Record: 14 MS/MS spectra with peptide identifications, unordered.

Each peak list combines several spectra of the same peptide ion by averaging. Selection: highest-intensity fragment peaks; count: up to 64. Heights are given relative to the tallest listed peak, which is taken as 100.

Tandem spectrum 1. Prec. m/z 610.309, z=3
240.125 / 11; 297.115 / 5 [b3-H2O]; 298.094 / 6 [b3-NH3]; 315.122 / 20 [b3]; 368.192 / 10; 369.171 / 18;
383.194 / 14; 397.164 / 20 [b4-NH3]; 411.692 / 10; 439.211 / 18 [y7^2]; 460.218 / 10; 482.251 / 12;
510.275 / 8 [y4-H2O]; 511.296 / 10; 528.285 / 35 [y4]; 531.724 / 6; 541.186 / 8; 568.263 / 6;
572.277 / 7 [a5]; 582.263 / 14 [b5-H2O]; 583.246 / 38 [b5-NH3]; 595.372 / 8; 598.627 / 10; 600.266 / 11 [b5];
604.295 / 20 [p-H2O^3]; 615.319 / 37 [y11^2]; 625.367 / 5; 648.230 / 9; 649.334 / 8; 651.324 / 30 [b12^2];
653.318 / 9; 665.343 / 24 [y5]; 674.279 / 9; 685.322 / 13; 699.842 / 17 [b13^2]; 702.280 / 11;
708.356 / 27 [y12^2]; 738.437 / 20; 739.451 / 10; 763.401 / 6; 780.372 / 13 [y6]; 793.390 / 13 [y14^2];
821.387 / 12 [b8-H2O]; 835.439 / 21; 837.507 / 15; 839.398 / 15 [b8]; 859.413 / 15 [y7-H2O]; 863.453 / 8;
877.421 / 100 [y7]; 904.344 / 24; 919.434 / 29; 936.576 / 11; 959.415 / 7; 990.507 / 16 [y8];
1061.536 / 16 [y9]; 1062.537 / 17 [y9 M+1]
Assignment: QDAVWPAALPDHPFHK
Estimated confidence: 0.99
Bond coverage: 11 of 15

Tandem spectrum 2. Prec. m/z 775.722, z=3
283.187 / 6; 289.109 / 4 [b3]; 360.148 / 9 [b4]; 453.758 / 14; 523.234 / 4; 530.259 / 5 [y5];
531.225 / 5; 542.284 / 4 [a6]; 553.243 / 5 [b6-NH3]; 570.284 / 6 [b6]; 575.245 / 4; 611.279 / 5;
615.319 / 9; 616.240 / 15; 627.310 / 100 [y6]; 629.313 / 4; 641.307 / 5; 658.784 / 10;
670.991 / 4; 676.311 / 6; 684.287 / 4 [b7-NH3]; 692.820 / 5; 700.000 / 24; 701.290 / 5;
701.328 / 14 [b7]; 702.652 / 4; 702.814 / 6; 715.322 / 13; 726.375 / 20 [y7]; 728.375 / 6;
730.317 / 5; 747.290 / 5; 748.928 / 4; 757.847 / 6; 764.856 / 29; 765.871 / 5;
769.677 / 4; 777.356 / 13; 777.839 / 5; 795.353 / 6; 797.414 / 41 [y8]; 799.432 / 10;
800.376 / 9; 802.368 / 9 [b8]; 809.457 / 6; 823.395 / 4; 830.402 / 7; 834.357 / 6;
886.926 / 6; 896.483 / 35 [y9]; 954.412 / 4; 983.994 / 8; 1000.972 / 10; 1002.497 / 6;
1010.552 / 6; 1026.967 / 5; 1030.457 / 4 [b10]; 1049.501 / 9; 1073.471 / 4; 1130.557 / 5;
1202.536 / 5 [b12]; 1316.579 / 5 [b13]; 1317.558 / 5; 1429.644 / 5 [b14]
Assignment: SSNAPLMTDLDGNIVAVPNPSGR
Estimated confidence: 0.99
Bond coverage: 13 of 22

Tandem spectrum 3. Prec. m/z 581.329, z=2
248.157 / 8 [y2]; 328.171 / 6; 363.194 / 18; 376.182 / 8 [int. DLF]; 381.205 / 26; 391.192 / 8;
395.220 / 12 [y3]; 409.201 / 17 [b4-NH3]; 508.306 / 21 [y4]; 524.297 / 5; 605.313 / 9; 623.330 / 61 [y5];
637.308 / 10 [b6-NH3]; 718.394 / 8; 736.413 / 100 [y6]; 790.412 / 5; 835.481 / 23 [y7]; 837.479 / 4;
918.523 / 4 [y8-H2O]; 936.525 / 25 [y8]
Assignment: QPTVLDLFTK
Estimated confidence: 0.99
Bond coverage: 7 of 9

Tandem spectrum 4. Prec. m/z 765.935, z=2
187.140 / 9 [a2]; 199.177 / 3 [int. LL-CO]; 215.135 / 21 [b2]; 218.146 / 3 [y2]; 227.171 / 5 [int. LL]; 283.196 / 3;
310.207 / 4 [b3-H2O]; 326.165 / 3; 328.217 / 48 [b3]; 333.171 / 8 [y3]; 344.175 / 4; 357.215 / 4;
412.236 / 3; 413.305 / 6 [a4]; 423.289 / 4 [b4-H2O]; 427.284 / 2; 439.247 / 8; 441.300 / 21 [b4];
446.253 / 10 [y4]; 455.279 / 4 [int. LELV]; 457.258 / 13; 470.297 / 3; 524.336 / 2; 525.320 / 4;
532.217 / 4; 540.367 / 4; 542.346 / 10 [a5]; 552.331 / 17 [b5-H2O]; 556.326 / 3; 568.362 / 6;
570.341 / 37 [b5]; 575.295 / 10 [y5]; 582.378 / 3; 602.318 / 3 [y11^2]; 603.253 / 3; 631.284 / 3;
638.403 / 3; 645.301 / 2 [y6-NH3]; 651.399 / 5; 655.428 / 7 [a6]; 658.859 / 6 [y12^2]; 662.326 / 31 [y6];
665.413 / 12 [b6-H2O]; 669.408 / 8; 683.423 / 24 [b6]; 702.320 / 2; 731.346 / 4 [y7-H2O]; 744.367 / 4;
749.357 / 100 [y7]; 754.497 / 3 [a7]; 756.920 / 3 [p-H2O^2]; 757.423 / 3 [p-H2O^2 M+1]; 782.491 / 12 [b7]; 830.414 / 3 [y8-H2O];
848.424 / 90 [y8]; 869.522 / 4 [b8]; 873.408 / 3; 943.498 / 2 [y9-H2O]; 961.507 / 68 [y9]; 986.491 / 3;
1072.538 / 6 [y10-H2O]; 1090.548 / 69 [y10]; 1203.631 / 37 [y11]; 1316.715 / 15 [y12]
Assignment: TLLLELVSSELDAK
Estimated confidence: 0.99
Bond coverage: 11 of 13

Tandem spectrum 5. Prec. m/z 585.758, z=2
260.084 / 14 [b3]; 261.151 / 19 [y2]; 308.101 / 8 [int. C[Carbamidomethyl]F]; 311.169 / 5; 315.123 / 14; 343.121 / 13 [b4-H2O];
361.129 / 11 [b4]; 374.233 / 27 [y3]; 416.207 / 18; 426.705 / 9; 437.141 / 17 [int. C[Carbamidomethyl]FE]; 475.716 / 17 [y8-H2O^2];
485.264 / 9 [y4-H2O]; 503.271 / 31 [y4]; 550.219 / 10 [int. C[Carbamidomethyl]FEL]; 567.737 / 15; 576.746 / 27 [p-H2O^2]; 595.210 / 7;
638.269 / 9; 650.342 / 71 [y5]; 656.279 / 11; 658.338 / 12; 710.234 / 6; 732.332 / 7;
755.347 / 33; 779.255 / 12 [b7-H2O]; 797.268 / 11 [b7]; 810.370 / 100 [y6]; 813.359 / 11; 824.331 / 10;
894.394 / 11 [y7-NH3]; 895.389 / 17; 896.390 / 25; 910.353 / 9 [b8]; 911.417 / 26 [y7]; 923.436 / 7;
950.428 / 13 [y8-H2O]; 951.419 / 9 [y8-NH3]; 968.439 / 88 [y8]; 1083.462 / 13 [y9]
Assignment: SDGTC[Carbamidomethyl]FELNK
Estimated confidence: 0.99
Bond coverage: 8 of 9

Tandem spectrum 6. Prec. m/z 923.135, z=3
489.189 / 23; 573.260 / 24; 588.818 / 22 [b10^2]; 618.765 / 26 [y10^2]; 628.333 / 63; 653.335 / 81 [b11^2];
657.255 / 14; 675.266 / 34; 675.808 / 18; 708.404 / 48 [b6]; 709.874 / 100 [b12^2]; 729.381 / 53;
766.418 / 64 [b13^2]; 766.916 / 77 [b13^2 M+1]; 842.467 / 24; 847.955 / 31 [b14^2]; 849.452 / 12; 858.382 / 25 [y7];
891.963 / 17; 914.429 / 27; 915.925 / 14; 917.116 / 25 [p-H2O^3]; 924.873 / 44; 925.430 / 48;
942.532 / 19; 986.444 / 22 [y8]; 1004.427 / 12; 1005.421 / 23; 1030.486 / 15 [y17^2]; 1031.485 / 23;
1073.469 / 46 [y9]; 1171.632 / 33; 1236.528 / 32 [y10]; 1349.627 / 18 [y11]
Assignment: RLTSLHPEIEELLYSQTENTEHK
Estimated confidence: 0.90
Bond coverage: 8 of 22 | Protein's organism: Zea mays

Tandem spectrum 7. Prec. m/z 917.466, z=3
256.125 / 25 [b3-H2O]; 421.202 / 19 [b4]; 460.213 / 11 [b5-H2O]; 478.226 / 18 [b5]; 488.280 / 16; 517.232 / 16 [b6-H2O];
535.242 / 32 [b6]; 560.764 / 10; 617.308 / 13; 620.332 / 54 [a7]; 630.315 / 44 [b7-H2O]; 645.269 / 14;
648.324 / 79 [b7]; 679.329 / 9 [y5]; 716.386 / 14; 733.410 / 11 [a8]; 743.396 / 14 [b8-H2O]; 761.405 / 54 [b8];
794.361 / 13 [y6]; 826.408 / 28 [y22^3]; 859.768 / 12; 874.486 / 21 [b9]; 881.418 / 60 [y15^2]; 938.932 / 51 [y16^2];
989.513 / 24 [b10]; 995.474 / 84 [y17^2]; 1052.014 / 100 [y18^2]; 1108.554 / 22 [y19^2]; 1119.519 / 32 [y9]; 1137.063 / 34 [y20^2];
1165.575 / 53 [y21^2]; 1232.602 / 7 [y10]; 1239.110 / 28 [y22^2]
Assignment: SSVFGGIILDPAMMVLPIDDHMVHR
Estimated confidence: 0.99
Bond coverage: 12 of 24

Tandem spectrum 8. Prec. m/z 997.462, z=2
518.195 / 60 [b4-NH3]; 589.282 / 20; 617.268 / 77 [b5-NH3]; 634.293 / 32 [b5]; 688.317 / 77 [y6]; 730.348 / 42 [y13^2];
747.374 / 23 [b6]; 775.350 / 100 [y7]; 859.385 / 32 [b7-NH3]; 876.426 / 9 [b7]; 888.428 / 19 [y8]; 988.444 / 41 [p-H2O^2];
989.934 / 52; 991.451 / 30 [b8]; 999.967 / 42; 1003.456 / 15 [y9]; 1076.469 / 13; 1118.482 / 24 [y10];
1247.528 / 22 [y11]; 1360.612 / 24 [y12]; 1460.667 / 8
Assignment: QFMQVLEDDISPSEAER
Estimated confidence: 0.99
Bond coverage: 8 of 16

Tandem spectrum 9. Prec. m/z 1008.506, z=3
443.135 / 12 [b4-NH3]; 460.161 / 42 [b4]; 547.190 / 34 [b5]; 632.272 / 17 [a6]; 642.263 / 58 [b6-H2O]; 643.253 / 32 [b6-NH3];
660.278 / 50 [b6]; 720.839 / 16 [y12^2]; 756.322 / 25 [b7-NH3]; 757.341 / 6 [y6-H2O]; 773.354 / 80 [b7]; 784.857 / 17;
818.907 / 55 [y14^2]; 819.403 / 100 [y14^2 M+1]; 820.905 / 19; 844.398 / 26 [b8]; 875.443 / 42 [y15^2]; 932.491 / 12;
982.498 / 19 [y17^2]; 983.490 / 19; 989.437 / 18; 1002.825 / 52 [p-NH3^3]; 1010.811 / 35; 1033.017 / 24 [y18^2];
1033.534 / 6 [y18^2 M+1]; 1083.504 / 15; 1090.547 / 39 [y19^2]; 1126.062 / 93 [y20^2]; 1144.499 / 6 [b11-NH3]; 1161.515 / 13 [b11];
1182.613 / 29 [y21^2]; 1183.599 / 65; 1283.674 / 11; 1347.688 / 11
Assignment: TDNESLIADTTILPVRPSEPVC[Carbamidomethyl]SFYAK
Estimated confidence: 0.90
Bond coverage: 11 of 26

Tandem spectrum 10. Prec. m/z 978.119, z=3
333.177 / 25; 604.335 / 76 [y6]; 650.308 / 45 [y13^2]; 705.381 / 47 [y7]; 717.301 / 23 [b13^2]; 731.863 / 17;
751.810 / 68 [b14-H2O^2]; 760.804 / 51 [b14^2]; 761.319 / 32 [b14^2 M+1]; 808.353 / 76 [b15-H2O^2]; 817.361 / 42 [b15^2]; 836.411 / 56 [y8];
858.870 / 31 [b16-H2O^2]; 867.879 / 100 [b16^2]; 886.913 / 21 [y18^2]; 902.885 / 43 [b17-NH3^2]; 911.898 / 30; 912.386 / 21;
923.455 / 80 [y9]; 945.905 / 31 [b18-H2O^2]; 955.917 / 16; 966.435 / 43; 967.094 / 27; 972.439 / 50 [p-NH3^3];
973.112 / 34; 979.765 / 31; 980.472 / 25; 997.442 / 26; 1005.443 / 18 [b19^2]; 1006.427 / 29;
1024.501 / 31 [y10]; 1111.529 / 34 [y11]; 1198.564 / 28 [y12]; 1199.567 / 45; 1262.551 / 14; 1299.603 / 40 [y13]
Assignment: SQAQHFC[Carbamidomethyl]TSLTGDSITSSTSMTSLAASR
Estimated confidence: 0.90
Bond coverage: 11 of 27

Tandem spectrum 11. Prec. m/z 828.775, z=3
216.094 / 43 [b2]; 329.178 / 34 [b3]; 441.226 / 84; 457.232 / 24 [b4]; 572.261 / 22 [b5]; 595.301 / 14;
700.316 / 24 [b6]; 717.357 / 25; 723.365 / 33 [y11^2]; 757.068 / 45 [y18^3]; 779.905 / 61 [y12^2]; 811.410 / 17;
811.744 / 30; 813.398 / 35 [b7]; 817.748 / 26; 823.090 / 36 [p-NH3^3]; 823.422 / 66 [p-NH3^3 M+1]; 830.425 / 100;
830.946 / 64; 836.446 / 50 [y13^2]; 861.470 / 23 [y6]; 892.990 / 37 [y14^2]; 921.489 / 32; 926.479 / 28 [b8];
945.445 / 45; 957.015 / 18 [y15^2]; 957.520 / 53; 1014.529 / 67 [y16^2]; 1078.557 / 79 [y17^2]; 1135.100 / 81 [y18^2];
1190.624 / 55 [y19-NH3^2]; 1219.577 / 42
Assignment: SQLQDQLIITRPDDWHLHLR
Estimated confidence: 0.90
Bond coverage: 9 of 19

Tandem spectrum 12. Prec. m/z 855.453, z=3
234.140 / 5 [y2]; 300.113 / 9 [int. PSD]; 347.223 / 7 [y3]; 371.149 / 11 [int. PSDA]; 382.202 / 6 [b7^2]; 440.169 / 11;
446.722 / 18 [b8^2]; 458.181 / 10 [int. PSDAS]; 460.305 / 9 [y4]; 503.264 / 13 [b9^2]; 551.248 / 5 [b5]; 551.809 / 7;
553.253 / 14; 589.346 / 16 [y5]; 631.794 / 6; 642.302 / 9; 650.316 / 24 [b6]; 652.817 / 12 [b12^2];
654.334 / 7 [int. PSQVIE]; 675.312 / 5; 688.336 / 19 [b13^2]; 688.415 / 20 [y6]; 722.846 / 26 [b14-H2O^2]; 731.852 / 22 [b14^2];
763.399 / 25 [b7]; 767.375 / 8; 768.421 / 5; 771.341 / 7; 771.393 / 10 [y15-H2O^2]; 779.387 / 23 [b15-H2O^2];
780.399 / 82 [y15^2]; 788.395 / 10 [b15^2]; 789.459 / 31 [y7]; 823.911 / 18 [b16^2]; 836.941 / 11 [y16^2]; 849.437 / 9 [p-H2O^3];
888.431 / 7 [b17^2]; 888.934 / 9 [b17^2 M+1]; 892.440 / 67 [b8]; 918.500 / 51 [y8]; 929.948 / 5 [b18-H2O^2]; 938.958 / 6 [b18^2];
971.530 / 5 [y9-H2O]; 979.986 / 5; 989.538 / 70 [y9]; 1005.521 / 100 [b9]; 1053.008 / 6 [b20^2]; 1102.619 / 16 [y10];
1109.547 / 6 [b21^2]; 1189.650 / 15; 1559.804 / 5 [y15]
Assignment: THPSQVIEIPSDASLAETVEILSK
Estimated confidence: 0.99
Bond coverage: 16 of 23

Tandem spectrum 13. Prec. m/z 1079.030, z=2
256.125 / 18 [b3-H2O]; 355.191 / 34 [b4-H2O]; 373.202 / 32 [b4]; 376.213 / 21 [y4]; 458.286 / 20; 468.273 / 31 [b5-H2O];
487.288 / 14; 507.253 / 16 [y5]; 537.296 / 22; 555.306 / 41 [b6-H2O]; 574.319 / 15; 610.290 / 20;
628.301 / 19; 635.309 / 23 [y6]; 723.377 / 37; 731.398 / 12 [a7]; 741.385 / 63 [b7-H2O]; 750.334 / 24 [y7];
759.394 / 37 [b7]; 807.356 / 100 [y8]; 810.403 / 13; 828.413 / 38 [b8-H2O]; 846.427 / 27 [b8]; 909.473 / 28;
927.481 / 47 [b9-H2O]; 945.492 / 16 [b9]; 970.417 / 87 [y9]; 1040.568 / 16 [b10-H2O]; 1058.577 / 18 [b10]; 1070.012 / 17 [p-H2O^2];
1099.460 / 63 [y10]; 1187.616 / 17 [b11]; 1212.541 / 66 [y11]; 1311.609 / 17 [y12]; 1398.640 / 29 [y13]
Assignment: TATVLSWSVLEYGDQMSAAK
Estimated confidence: 0.99
Bond coverage: 11 of 19

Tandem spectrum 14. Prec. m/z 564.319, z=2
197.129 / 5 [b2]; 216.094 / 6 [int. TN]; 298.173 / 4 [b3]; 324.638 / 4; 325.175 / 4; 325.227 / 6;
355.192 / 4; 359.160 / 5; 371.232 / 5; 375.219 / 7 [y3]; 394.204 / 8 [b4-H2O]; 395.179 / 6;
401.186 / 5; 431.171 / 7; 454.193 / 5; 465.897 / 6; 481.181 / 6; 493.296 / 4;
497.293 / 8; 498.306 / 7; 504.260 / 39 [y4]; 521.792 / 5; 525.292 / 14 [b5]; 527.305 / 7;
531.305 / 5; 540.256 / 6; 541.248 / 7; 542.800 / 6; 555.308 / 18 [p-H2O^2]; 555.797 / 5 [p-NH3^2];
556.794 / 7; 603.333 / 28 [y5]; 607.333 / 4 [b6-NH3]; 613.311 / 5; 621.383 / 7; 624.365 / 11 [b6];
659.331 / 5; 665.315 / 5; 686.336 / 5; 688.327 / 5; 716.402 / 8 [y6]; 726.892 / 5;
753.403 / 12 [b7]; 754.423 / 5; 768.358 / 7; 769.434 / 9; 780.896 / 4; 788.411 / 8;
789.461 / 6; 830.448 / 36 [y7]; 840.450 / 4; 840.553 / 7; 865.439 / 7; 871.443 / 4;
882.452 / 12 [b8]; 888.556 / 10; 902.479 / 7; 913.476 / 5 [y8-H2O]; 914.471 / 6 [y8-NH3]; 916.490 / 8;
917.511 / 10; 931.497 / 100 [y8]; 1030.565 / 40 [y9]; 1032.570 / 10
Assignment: PVTNLVEEVK
Estimated confidence: 0.99
Bond coverage: 8 of 9

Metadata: The sample derives from Zea mays. The fragmentation method was CID.